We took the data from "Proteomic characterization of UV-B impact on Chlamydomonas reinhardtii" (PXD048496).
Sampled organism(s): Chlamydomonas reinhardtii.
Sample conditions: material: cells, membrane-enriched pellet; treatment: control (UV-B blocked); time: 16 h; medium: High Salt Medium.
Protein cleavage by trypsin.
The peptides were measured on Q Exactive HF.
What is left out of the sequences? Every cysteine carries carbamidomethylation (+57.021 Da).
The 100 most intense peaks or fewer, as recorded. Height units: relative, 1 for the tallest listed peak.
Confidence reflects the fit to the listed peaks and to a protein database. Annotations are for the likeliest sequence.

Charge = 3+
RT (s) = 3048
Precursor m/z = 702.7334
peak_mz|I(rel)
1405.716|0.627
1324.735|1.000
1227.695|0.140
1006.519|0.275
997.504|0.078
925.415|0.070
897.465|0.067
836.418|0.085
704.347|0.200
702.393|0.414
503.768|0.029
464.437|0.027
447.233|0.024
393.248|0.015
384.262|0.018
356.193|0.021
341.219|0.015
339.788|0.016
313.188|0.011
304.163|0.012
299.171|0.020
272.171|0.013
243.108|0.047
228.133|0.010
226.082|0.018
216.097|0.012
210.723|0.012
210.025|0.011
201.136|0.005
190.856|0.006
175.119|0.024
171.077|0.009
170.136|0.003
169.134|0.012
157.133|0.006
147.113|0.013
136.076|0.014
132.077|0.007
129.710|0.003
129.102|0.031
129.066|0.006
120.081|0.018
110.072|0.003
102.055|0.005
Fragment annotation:
m/z 129.066: AG internal
m/z 175.119: y1
m/z 226.082: b2-NH3
m/z 228.133: IN internal
m/z 243.108: b2
m/z 299.171: AAGV internal
m/z 313.188: QLA internal
m/z 356.193: b3
m/z 1227.695: y12
m/z 1324.735: y13
ID: NQLAAGVKPPGMIATGINVVR
ID confidence: 0.90
Molecular formula: C92H160N28O26S
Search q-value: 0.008
Organism: Chlamydomonas reinhardtii
Observed mass: 2105.178 Da
Order not shown by the fragments: N1-Q2, A4-K8, P10-V20